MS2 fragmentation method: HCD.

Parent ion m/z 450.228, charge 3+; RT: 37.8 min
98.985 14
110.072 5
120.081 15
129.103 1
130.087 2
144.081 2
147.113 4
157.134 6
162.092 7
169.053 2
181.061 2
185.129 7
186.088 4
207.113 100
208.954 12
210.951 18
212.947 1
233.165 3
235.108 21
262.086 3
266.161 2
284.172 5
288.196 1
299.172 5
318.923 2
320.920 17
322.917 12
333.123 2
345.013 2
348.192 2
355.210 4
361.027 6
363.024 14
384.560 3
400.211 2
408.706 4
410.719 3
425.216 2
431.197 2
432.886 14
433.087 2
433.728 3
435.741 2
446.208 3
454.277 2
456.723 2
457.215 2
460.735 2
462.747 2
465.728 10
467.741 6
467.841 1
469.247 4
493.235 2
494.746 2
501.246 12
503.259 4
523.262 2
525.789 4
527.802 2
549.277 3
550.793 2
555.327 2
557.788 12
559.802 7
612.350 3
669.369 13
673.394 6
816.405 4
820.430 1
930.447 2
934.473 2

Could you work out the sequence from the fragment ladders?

The 3+ precursor at m/z 450.228 corresponds to a neutral mass of 1347.662 Da.

The y-ion series, read from the C-terminus, with a start of 19.018 (water plus a proton):
y1 147.113: +128.095 = K
y2 284.172: +137.059 = H
y3 355.210: +71.038 = A
y4 454.277: +99.067 = V
y5 555.327: +101.050 = T
y6 612.350: +57.023 = G
y7 669.369: +57.019 = G
y8 816.405: +147.036 = M(+15.99)
y9 930.447: +114.042 = N
Delta mass, final y ion to intact peptide (MH+): 418.22 = a gap that this step does not resolve

b ladder (N-terminus first), start = proton (1.007):
b2 235.108: +234.101 = a mass that would fit A + Y, or F + S, or H + P
b3 348.192: +113.084 = L/I

Joining the ladders at b 348.192 and y 930.447: 71.04 = A

These singly charged ions give only part of the sequence: [234.101 Da]LANM(ox)GGTVAHK. Each L may be isoleucine.

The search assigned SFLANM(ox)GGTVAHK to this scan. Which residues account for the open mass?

234.101 Da is SF, whose residues add up to 234.100.
The peptide's calculated mass is 1347.661 Da.

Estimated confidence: 0.99
Assigned peaks:
imm(H)	110.072
imm(F)	120.081
y_1-H2O+	129.103
y_1-NH3+	130.087
y_1+	147.113
int(LA-CO)	157.134
int(LA)	185.129
int(AN)	186.088
a_2+	207.113
b_2+	235.108
int(NM(ox))	262.086
y_2-H2O+	266.161
y_2+	284.172
int(LAN)	299.172
int(ANM(ox))	333.123
b_3+	348.192
y_3+	355.210
y_8++	408.706
y_9-CH4SO++	433.728
int(LANM(ox))	446.208
y_4+	454.277
y_9-H2O++	456.723
y_9-NH3++	457.215
y_9++	465.728
y_10-CH4SO++	469.247
y_10++	501.246
y_11-CH4SO++	525.789
y_11-NH3++	549.277
y_5+	555.327
y_11++	557.788
y_6+	612.350
y_7+	669.369
y_8+	816.405
y_9+	930.447